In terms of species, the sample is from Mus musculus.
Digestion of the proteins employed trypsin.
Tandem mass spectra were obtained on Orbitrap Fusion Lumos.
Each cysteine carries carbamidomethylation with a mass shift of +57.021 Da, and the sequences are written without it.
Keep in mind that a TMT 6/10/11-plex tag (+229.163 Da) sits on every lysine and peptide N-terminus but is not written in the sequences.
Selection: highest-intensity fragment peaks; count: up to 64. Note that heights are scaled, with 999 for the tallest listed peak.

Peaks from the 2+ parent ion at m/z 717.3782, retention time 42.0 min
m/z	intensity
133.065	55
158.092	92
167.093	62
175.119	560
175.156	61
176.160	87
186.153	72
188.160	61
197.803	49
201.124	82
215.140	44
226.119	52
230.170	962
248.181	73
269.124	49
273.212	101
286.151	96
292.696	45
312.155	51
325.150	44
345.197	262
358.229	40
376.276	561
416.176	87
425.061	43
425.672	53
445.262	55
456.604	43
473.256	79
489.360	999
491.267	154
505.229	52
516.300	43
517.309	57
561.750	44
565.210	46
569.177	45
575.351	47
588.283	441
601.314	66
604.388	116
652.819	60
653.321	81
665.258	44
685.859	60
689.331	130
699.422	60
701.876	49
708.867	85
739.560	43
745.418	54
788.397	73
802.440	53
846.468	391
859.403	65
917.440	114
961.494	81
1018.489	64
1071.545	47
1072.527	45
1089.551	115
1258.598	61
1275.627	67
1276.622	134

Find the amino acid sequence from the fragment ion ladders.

The precursor ion at m/z 717.3782 carries charge 2+, so its neutral mass is 1432.742 Da.

y series (read from the C-terminus; start 19.018, water plus a proton):
y1 175.119: +156.101 = R
y? 517.309: +342.190 = perhaps R + W (order unknown)
y? 745.418: +228.109 = perhaps D + L/I, or E + V, or M + P (order unknown)
y? 846.468: +101.050 = T
y? 961.494: +115.026 = perhaps D
y? 1089.551: +128.057 = Q
Last y ion to MH+: 344.20 = D with the terminal +229.16

b series, reading in from the N-terminus, initial value a proton (1.007):
b1 345.197: +344.190 = D with the terminal +229.16
b2 473.256: +128.059 = Q
b3 588.283: +115.027 = perhaps D
b4 689.331: +101.048 = T
b5 788.397: +99.066 = V
b6 917.440: +129.043 = E
b7 1018.489: +101.049 = T
Final b -> MH+ less water: 397.25 = a gap, left open

From b 1018.489, y 175.119 and the neutral mass: 241.15 = perhaps L/I + Q (order unknown)

Sequence with mass gaps: DQ[115.027]TVET[241.15]R.

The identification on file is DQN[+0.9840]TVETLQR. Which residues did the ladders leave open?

The gap of 115.027 is N[+0.9840], calculated 115.027.
The gap of 241.15 is LQ, calculated 241.143.
Whole peptide: calculated 1432.736 Da, measured 1432.742.

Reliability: firm
Peak assignments: 158.092 y1-17, 175.119 y1, 230.170 whole tag, 286.151 y2-17, 345.197 b1, 445.262 a2, 473.256 b2, 517.309 y4, 588.283 b3, 689.331 b4, 708.867 precursor-17^2+, 745.418 y6, 788.397 b5, 846.468 y7, 917.440 b6, 961.494 y8, 1018.489 b7, 1071.545 y9-18, 1072.527 y9-17, 1089.551 y9